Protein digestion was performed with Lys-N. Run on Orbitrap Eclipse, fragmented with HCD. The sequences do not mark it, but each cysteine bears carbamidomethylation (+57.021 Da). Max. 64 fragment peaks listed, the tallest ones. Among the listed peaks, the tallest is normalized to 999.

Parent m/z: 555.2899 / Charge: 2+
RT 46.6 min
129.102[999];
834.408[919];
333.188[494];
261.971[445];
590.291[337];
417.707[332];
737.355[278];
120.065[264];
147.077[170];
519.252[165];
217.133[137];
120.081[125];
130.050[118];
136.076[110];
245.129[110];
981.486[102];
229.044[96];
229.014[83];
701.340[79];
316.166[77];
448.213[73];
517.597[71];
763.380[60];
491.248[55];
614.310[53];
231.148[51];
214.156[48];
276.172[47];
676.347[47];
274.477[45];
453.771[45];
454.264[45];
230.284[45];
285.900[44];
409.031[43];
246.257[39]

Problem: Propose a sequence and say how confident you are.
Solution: KFPFAAN(+0.98)SRA 99%

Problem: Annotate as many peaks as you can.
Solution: {"y3": 333.188, "y4": 448.213, "y5": 519.252, "y6": 590.291, "y7": 737.355, "y8": 834.408, "y8^2": 417.707, "y9": 981.486, "y9^2": 491.248, "b2": 276.172, "y3-NH3": 316.166, "int(FP-CO)": 217.133, "int(FP)": 245.129, "Imm-F": 120.081}